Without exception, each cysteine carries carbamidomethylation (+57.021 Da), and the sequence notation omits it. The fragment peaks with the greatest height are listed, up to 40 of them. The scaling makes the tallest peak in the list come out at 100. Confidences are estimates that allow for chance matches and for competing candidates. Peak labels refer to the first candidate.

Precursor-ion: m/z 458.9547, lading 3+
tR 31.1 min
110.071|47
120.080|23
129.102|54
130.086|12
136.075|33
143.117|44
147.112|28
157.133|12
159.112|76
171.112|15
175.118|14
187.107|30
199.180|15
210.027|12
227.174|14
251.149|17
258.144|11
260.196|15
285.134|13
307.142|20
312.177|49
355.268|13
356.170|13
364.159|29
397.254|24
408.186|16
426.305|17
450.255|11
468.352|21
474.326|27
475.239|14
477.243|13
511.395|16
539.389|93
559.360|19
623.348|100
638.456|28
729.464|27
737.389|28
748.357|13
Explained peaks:
147.112  y(1)
260.196  y(2)
397.254  y(3)
623.348  y(5)
312.177  y(5)^2
737.389  y(6)
355.268  b(3)
468.352  b(4)
539.389  b(5)
638.456  b(6)
129.102  y(1)-H2O
130.086  y(1)-NH3
511.395  a(5)
143.117  AV-CO internal
171.112  AV internal
199.180  LI-CO internal
227.174  LI internal
251.149  HL internal
364.159  PEH internal
477.243  PEHL internal
110.071  imm H
Best hit: KLILAVNPEHLK
Conf.: near certain
Modified residues: none | Formula: C64H111N17O16 | Calculated monoisotopic mass: 1373.8395 Da | Error: +2.0 ppm | Matched intensity: 63% | Bond coverage: 8 of 11 | Source protein: monoamine oxidase (LOC116294613, A0A6P8HP11) | Location: 277-288

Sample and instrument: Sample from Actinia fragacea. Peptides were generated by digestion with trypsin. The mass spectrometer was Q Exactive HF.